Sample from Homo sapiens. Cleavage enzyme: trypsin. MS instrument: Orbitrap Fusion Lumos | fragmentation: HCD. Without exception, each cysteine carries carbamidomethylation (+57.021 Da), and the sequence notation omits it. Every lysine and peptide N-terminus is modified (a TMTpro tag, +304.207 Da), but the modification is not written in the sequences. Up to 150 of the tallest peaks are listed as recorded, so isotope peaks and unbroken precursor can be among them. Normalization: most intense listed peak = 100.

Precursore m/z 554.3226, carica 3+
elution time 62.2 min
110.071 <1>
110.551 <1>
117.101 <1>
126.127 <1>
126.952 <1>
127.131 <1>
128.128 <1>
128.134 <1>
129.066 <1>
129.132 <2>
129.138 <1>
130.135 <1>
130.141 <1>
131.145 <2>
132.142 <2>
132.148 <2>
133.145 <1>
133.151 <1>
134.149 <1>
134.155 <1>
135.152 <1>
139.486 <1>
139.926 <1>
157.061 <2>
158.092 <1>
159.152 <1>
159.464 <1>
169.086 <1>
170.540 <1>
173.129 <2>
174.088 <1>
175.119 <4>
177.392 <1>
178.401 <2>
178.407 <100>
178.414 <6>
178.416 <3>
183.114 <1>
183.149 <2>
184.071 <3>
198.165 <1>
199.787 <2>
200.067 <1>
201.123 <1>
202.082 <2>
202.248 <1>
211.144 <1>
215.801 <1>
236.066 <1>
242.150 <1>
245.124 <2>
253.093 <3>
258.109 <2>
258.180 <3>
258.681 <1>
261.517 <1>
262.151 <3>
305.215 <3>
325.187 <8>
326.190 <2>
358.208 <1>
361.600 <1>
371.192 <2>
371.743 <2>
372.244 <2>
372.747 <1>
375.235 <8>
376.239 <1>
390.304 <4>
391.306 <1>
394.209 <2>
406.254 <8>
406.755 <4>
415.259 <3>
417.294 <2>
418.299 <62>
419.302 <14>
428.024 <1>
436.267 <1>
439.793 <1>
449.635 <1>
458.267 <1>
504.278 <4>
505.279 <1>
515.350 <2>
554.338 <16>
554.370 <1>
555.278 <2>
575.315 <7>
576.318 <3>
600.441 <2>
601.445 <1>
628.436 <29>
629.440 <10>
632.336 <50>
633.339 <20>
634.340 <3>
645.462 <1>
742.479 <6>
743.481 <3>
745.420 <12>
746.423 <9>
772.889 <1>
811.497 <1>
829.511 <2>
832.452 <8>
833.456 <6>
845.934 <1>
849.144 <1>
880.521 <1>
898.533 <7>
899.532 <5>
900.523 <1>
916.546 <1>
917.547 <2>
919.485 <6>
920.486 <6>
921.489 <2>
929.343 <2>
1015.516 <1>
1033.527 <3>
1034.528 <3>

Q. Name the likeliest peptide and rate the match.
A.
- LPLNSSLGAELSR | 0.99

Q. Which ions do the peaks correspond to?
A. 126.127 tag reporter, 127.131 tag reporter, 128.128 tag reporter, 128.134 tag reporter, 129.066 int GA, 129.132 tag reporter, 129.138 tag reporter, 130.135 tag reporter, 130.141 tag reporter, 131.145 tag reporter, 132.142 tag reporter, 132.148 tag reporter, 133.145 tag reporter, 133.151 tag reporter, 134.149 tag reporter, 134.155 tag reporter, 135.152 tag reporter, 158.092 y1-NH3, 173.129 int SL-CO, 174.088 int NS-CO, 175.119 y1, 183.114 int SL-H2O, 183.149 int PL-CO, 184.071 int NS-H2O, 201.123 int SL, 202.082 int NS, 211.144 int PL, 242.150 int LGA, 245.124 y2-NH3, 258.109 int GAE, 262.151 y2, 305.215 whole tag, 325.187 int PLN, 326.190 int PLN 13C, 358.208 y3-NH3, 371.192 int LGAE, 375.235 y3, 376.239 y3 13C, 390.304 a1, 391.306 a1 13C, 418.299 b1, 419.302 b1 13C, 504.278 y4, 505.279 y4 13C, 515.350 b2, 575.315 y5, 576.318 y5 13C, 600.441 a3, 601.445 a3 13C, 628.436 b3, 629.440 b3 13C, 632.336 y6, 633.339 y6 13C, 634.340 y6 13C2, 742.479 b4, 743.481 b4 13C, 745.420 y7, 746.423 y7 13C, 811.497 b5-H2O, 829.511 b5, 832.452 y8, 833.456 y8 13C, 898.533 b6-H2O, 899.532 b6-H2O 13C, 916.546 b6, 919.485 y9, 920.486 y9 13C, 921.489 y9 13C2, 1015.516 y10-H2O, 1033.527 y10, 1034.528 y10 13C

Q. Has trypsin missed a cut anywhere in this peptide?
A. Missed cleavages: none.

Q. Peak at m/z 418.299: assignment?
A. The ion b1 gives the peak at m/z 418.299; it corresponds to the first residue (L), charge 1+.

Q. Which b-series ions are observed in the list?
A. b1, b2, b3, b4, b5 and b6.